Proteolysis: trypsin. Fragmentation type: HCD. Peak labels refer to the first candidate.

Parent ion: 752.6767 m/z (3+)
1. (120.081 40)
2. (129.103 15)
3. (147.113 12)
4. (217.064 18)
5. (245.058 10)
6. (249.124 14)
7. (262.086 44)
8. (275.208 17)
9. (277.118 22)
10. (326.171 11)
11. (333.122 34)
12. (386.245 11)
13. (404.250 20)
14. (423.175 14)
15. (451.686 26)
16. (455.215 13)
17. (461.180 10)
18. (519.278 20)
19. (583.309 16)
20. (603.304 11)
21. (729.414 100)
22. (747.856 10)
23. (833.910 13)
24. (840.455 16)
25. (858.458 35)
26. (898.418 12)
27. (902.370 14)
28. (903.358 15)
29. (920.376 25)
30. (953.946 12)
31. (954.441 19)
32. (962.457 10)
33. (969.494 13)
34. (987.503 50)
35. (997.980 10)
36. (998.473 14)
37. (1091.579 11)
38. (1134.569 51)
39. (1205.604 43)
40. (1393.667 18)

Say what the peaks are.
147.113 y1 +K, 275.208 y2 +K, 404.250 y3 +E, 519.278 y4 +D, 729.414 y6 +PI, 858.458 y7 +E, 987.503 y8 +E, 1134.569 y9 +F, 1205.604 y10 +A, 603.304 y10++, 1393.667 y12 +GM, 747.856 y13++ +T, 833.910 y15++ +TA, 898.418 y16++ +E, 962.457 y17++ +Q, 997.980 y18++ +A, 262.086 b2 +M[Oxidation]N, 333.122 b3 +A, 461.180 b4 +Q, 920.376 b9, 129.103 y1-H2O, 840.455 y7-H2O, 969.494 y8-H2O, 953.946 y17-NH3++, 245.058 b2-NH3, 902.370 b9-H2O, 903.358 b9-NH3, 249.124 int. FE-CO, 277.118 int. FE, 326.171 int. PID, 455.215 int. EPID, 583.309 int. PIDEK, 120.081 imm F, 954.441 y17-NH3++ M+1, 998.473 y18++ M+1

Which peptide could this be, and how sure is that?
M[Oxidation]NAQETATGMAFEEPIDEKK
Estimated confidence: 99%

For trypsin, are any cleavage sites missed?
1 skipped, after K19.

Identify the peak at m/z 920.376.
Ion b9 is the peak at m/z 920.376: the first 9 residues (MNAQETATG), charge 1+.

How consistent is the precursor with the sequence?
The calculated value is m/z 752.6768, and the resulting error is -0.1 ppm.